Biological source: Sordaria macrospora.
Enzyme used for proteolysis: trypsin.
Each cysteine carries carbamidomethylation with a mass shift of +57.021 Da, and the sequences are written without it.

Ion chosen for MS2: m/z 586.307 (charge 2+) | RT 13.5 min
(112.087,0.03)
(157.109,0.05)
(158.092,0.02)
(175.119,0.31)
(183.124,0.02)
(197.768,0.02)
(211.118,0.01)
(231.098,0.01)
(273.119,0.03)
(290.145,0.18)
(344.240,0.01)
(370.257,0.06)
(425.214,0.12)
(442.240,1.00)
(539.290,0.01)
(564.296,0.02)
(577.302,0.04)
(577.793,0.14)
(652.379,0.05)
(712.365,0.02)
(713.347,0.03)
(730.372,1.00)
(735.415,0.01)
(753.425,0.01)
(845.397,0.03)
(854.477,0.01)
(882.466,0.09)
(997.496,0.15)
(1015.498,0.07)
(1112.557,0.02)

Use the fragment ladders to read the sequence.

The precursor, m/z 586.307 with charge state 2+, has neutral mass 1170.599 Da.

y series, read from the C-terminus, starting from water plus a proton (19.018):
y1 175.119: +156.101 = R
y2 290.145: +115.026 = D
y(n) 730.372: +440.227 = a gap of unknown composition
y(n) 845.397: +115.025 = D
y(n) 1015.498: +170.101 = a gap consistent with A + V, or G + L/I
From the last y ion to the intact peptide (MH+): 156.11 = R

From the N-terminus, the b series, with one proton (1.007) as its origin:
b(n) 442.240: +441.233 = a gap of unknown composition
b(n) 539.290: +97.050 = P
b(n) 652.379: +113.089 = L/I
b(n) 753.425: +101.046 = T
b(n) 882.466: +129.041 = E
b(n) 997.496: +115.030 = D
From the end of the b ladder to the whole peptide (MH+, less water): 156.10 = R

Together the steps give R[gap 170.101]DPLTEDR, with each open stretch written as its mass. Read L as L or I.

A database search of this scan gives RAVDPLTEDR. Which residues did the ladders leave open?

AV weighs 170.106, for the gap of 170.101.
The peptide's calculated mass is 1170.599 Da.

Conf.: secure, 99%
Peaks accounted for: y1 at 175.119 | y2 at 290.145 | y6 at 730.372 | y7 at 845.397 | y9 at 1015.498 | b4 at 442.240 | b5 at 539.290 | b6 at 652.379 | b7 at 753.425 | b8 at 882.466 | b9 at 997.496 | y1-H2O at 157.109 | y1-NH3 at 158.092 | y2-NH3 at 273.119 | y6-H2O at 712.365 | y6-NH3 at 713.347 | b2-NH3 at 211.118 | b4-NH3 at 425.214 | b7-H2O at 735.415 | a8 at 854.477 | prec-H2O++ at 577.302 | prec-NH3++ at 577.793 | internal TE at 231.098 | imm. R-NH3 at 112.087